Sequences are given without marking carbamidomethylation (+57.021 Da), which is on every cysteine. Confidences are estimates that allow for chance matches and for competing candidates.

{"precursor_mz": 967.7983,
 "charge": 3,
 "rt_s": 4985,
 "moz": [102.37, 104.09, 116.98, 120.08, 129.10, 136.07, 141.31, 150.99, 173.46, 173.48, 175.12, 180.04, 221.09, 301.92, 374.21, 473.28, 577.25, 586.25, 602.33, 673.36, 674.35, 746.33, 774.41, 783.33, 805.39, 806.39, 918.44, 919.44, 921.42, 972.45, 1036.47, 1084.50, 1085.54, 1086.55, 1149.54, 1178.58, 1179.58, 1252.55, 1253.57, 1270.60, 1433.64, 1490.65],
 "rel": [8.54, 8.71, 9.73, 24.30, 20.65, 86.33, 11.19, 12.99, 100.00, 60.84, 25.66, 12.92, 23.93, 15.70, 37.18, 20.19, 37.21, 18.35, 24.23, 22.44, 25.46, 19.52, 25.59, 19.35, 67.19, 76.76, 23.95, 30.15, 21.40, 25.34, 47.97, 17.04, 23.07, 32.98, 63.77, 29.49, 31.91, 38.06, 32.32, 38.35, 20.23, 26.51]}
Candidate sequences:
1) SVDELTHSTNSVYGYVLDM[+15.9949]TAEVAQR (confidence 0.90)
Elemental formula: C123H193N33O46S; Theoretical neutral mass: 2900.3498 Da; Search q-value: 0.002
Assignments:
- 136.07: imm(Y)
- 175.12: y1
- 374.21: y3
- 473.28: y4
- 577.25: b11-18^2
- 586.25: b11^2
- 602.33: y5
- 673.36: y6
- 774.41: y7
- 1036.47: y9
- 1084.50: b10
- 1149.54: y10
- 1252.55: b12-18
- 1253.57: b12-17
- 1270.60: b12
- 1433.64: b13
- 1490.65: b14

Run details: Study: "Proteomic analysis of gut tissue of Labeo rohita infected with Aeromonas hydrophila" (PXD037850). The sample originates from Labeo rohita. Sample details: material: intestine tissue; treatment: vehicle (PBS injection); time: 48 hours post infection. Digestion of the proteins employed trypsin. Setup: Orbitrap Fusion, HCD.